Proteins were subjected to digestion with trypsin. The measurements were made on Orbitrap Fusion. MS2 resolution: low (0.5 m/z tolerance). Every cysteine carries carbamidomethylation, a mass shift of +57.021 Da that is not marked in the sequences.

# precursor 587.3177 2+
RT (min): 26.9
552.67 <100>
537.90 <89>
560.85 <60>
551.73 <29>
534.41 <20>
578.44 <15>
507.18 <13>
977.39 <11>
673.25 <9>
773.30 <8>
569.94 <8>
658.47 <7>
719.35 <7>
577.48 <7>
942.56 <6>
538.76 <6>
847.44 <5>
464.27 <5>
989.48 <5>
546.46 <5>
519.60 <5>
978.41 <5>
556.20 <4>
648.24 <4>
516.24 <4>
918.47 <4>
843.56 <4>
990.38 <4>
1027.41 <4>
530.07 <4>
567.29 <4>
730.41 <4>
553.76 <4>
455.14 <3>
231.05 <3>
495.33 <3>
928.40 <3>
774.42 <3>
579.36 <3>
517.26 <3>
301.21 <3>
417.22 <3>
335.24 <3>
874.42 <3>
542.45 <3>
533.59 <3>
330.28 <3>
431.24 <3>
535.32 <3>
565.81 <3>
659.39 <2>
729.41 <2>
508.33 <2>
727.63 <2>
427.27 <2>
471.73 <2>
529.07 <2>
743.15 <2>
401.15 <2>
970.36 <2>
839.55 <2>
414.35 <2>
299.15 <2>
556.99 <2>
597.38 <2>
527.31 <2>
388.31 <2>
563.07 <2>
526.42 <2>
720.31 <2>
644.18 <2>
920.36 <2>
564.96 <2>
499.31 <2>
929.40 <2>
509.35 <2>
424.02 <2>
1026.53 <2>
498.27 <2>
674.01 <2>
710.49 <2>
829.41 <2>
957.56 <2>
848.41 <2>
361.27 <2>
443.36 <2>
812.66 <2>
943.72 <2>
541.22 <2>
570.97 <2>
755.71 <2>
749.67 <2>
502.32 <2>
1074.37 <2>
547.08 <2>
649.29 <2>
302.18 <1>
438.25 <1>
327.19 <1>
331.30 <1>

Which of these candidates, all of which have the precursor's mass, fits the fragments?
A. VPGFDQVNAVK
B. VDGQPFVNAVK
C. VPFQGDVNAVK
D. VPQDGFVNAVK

A. Compare the matched b and y ions: 14 for A, 9 for B, 10 for C and 9 for D.

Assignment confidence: confident, 99%
Assignments: [(299.15, "y3-H2O"), (401.15, "b4"), (431.24, "y4"), (516.24, "b5"), (537.90, "y10^2"), (578.44, "precursor-H2O^2"), (658.47, "y6"), (659.39, "y6+i"), (773.30, "y7"), (774.42, "y7+i"), (928.40, "b9"), (929.40, "b9+i"), (977.39, "y9"), (978.41, "y9+i"), (1027.41, "b10")]